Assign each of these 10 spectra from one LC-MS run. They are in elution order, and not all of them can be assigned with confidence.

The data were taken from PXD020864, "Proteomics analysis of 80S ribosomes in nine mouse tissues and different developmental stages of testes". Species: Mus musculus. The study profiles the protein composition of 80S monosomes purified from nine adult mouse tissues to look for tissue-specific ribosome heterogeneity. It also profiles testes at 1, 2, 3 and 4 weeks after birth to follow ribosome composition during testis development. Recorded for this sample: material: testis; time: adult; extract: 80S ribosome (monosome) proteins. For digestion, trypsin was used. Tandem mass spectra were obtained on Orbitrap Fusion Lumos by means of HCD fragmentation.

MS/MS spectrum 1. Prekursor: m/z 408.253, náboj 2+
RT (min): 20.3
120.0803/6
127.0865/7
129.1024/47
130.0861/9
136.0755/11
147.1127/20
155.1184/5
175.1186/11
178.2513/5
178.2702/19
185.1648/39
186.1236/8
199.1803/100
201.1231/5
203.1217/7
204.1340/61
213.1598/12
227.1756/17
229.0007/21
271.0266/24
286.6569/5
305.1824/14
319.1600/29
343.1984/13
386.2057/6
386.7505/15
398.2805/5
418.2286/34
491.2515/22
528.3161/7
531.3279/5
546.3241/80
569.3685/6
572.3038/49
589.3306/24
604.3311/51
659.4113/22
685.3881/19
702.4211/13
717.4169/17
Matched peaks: 129.1024 -> y1-H2O, 130.0861 -> y1-NH3, 147.1127 -> y1, 186.1236 -> y2-H2O, 199.1803 -> a2, 204.1340 -> y2, 227.1756 -> b2, 286.6569 -> y5-NH3 2+, 319.1600 -> y3, 343.1984 -> y6-NH3 2+, 386.2057 -> K[Carbamyl]VD internal, 398.2805 -> b3, 418.2286 -> y4, 572.3038 -> y5-NH3, 589.3306 -> y5, 685.3881 -> y6-NH3, 702.4211 -> y6
Putative peptide: LIK[Carbamyl]VDGK (more likely than not); or [Carbamyl]-LIKVDGK (less likely)
Localization is not certain.

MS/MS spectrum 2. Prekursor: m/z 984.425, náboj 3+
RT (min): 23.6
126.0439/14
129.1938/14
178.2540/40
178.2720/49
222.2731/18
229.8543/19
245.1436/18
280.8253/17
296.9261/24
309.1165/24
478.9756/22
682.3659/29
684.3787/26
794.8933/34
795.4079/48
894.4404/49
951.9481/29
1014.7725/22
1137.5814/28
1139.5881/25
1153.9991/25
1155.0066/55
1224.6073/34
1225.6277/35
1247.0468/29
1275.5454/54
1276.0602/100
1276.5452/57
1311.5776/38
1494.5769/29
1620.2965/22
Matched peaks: 794.8933 -> y15 2+, 894.4404 -> y18 2+, 951.9481 -> y19 2+, 1153.9991 -> y22 2+, 1247.0468 -> y24 2+, 1275.5454 -> y25 2+
Putative peptide: GGAGSAGGEC[Carbamidomethyl]DEDGAAPAGRVEEPEHGASPR as its M+1 isotope (about even)

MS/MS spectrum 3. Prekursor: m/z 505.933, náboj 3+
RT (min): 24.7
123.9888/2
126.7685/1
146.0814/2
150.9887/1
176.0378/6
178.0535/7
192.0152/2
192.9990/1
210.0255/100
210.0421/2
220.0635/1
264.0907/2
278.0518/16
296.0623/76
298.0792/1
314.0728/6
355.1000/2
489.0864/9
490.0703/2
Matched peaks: no ion series assigned
Putative peptide: QVLEIQREDTQR as its M+1 isotope (about even)

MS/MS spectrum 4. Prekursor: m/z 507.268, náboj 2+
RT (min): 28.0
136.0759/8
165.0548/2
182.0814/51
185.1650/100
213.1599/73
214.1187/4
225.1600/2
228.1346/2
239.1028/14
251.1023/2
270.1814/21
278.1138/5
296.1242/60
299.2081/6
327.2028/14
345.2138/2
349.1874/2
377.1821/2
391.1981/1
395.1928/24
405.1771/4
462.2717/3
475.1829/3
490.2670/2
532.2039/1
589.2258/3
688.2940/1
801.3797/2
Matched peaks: no ion series assigned
Putative peptide: unidentified

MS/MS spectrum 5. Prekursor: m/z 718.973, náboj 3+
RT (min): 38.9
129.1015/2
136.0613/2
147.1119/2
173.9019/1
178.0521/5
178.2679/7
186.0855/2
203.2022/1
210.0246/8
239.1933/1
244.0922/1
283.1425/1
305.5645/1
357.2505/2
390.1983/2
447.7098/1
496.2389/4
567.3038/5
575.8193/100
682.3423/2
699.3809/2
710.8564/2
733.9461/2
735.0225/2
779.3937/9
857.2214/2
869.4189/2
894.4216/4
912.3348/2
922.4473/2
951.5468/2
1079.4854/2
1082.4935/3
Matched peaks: 129.1015 -> y1-H2O, 147.1119 -> y1, 390.1983 -> y7 2+, 447.7098 -> y8 2+, 496.2389 -> y4, 682.3423 -> y6, 779.3937 -> y7, 894.4216 -> y8, 1079.4854 -> y10
Putative peptide: MNAENNNTGEGQDPSVFSDK as its M+1 isotope (highly likely)

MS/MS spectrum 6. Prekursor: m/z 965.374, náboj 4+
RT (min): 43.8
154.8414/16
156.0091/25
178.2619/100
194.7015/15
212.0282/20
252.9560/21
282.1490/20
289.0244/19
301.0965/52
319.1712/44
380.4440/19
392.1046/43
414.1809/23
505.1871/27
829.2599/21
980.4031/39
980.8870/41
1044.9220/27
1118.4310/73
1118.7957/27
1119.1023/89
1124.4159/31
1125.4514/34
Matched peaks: 319.1712 -> y3, 392.1046 -> b3, 505.1871 -> b4
Putative peptide: AC[Carbamidomethyl]C[Carbamidomethyl]LPGTYGPDC[Carbamidomethyl]QEC[Carbamidomethyl]QGGSERPC[Carbamidomethyl]SGNGYC[Carbamidomethyl]SGDGSR as its M+2 isotope (about even); or AC[Carbamidomethyl]C[Carbamidomethyl]LPGTYGPDC[Carbamidomethyl]QEC[Carbamidomethyl]QGGSERPC[Carbamidomethyl]SGN[Deamidated]GYC[Carbamidomethyl]SGDGSR as its M+1 isotope (less likely)
Deamidation and a 13C precursor both add about 1 Da.

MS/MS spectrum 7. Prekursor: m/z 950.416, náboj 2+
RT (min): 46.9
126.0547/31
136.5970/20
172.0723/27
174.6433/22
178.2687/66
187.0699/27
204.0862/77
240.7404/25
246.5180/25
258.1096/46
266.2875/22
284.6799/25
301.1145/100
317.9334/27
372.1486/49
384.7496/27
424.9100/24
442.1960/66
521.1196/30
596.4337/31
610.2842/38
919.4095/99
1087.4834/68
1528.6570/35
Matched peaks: 172.0723 -> b2, 258.1096 -> GEA internal, 301.1145 -> b3, 372.1486 -> b4, 610.2842 -> PTENPA internal, 919.4095 -> y9, 1087.4834 -> y11, 1528.6570 -> y15
Putative peptide: [Carbamyl]-AGEAPTENPAPATEQSSAE (about even)

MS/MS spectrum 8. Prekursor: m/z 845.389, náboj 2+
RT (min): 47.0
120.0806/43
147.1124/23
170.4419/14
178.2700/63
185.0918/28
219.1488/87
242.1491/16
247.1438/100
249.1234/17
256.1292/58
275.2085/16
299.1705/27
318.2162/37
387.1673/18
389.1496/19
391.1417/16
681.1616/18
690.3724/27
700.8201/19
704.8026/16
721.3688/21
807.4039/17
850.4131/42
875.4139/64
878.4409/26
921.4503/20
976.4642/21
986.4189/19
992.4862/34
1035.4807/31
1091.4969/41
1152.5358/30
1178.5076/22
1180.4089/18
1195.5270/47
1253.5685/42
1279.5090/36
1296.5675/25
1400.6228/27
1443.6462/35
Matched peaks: 120.0806 -> immonium F, 147.1124 -> y1, 219.1488 -> a2, 247.1438 -> b2, 249.1234 -> FT internal, 318.2162 -> y2, 690.3724 -> y6, 850.4131 -> y7, 921.4503 -> y8, 1035.4807 -> y9, 1178.5076 -> y10-NH3, 1195.5270 -> y10, 1296.5675 -> y11, 1443.6462 -> y12
Putative peptide: VFFTC[Carbamidomethyl]NAC[Carbamidomethyl]GESVK[Carbamyl]K (highly likely)

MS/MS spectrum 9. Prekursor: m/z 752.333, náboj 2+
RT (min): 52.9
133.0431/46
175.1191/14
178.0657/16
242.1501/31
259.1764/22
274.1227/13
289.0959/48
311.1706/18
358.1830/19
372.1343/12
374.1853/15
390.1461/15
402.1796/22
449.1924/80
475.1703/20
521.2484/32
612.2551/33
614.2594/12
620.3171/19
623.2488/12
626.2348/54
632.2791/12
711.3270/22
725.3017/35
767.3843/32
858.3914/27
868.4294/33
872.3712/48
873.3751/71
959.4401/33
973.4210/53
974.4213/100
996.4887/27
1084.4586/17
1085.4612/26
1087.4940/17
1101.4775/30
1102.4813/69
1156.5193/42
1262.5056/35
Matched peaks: 133.0431 -> immonium C(cam), 289.0959 -> b3, 374.1853 -> a4, 402.1796 -> b4, 973.4210 -> y8, 974.4213 -> y8 iso1, 1084.4586 -> y9-NH3, 1085.4612 -> y9-NH3 iso1, 1101.4775 -> y9, 1102.4813 -> y9 iso1
Putative peptide: AC[Carbamidomethyl]GIQFC[Carbamidomethyl]GKC[Carbamidomethyl]SSK as its M+1 isotope (less likely)

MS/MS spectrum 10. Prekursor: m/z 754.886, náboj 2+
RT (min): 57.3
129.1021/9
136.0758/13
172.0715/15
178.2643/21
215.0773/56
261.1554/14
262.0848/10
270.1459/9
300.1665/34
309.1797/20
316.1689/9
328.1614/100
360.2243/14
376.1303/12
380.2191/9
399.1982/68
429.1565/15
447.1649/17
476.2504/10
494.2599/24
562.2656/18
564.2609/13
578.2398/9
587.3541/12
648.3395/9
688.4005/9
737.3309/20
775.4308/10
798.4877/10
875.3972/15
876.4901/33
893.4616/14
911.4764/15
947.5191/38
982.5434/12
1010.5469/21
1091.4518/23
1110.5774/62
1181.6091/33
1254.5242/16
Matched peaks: 129.1021 -> y1-H2O, 136.0758 -> immonium Y, 215.0773 -> b2, 261.1554 -> y2, 300.1665 -> a3, 328.1614 -> b3, 360.2243 -> y3, 399.1982 -> b4, 562.2656 -> b5, 587.3541 -> y6, 688.4005 -> y7, 775.4308 -> y8, 947.5191 -> y10, 1110.5774 -> y11, 1181.6091 -> y12
Putative peptide: [Carbamyl]-GNLAYATSTGGIVNK (highly likely)